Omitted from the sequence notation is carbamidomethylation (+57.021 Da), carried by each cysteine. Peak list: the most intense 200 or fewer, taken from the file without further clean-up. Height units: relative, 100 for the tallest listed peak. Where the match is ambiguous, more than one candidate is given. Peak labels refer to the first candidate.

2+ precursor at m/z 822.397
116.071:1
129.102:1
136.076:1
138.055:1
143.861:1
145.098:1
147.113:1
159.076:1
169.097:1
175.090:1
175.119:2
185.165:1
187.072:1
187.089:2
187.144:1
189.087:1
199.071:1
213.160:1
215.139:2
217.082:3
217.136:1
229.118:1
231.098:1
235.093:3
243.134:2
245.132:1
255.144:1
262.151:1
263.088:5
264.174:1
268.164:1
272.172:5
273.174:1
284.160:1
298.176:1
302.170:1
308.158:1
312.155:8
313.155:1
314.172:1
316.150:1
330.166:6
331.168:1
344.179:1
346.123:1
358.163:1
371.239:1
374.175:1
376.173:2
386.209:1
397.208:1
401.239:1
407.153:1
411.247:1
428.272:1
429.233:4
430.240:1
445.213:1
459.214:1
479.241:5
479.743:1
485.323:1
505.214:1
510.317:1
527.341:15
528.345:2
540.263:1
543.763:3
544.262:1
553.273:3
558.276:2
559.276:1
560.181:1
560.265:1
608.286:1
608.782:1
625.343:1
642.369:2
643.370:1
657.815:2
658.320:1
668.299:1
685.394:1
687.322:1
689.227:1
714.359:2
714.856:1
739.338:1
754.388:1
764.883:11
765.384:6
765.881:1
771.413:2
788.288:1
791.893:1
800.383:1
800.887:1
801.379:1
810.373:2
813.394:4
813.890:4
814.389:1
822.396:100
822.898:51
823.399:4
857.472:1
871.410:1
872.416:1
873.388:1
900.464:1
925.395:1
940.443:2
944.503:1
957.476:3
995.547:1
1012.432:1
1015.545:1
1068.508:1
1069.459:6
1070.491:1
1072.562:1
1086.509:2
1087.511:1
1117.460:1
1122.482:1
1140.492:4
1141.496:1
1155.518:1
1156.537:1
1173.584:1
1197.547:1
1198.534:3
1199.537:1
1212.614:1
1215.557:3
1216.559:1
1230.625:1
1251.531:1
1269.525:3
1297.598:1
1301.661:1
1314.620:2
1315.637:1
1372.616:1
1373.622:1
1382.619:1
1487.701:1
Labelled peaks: 159.076 is int. EG-28, 175.119 is y(1), 185.165 is int. IV-28, 187.072 is int. EG, 187.144 is int. TI-28, 189.087 is a(2), 199.071 is b(2)-18, 213.160 is int. IV, 215.139 is int. TI, 217.082 is b(2), 229.118 is int. VE, 255.144 is y(2)-17, 272.172 is y(2), 273.174 is y(2) 13C, 302.170 is a(3), 312.155 is b(3)-18, 313.155 is b(3)-18 13C, 330.166 is b(3), 331.168 is b(3) 13C, 358.163 is int. VEE, 401.239 is a(4), 411.247 is y(3)-17, 428.272 is y(3), 429.233 is b(4), 430.240 is b(4) 13C, 479.241 is y(8)(2+), 479.743 is y(8)(2+) 13C, 510.317 is y(4)-17, 527.341 is y(4), 528.345 is y(4) 13C, 540.263 is b(5)-18, 543.763 is y(9)(2+), 544.262 is y(9)(2+) 13C, 558.276 is b(5), 559.276 is b(5) 13C, 608.286 is y(10)(2+), 608.782 is y(10)(2+) 13C, 625.343 is y(5)-17, 642.369 is y(5), 643.370 is y(5) 13C, 657.815 is y(11)(2+), 658.320 is y(11)(2+) 13C, 687.322 is b(6), 714.359 is y(12)(2+), 714.856 is y(12)(2+) 13C, 754.388 is y(6)-17, 764.883 is y(13)(2+), 765.384 is y(13)(2+) 13C, 765.881 is y(13)(2+) 13C2, 771.413 is y(6), 813.394 is p-18(2+), 813.890 is p-17(2+), 814.389 is p-17(2+) 13C, 822.396 is p(2+), 822.898 is p(2+) 13C, 823.399 is p(2+) 13C2, 873.388 is b(8), 940.443 is y(8)-17, 957.476 is y(8), 1068.508 is y(9)-18, 1086.509 is y(9), 1087.511 is y(9) 13C, 1117.460 is b(10), 1197.547 is y(10)-18, 1215.557 is y(10), 1216.559 is y(10) 13C, 1297.598 is y(11)-17, 1314.620 is y(11), 1372.616 is b(12), 1373.622 is b(12) 13C
Proposed sequence: DTIVEEGEEDVRPR
Conf.: 99%
Not ruled out: -
PTMs: none
Elemental formula: C67H110N20O28
Bonds covered: 12 of 13
Protein match: Pyruvate dehydrogenase E1 component subunit alpha (pdhA, Q1D8Y8)
Position in protein: 334-347
Species: Myxococcus xanthus
Neutral mass: 1642.779 Da
Apparently also in the isolation window: ELTAGTGASPQASDIVK/2 at m/z 822.93, with 147.113 is y(1), 243.134 is b(2), 344.179 is b(3), 857.472 is y(8), 944.503 is y(9), 1015.545 is y(10), 1072.562 is y(11), 1230.625 is y(13), 1301.661 is y(14)

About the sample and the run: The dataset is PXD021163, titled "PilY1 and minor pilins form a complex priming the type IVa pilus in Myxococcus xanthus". In terms of species, the sample is from Myxococcus xanthus DK 1622. The sample: strain: DK1622 derivative. The proteins were cleaved with trypsin. Which instrument? Q Exactive.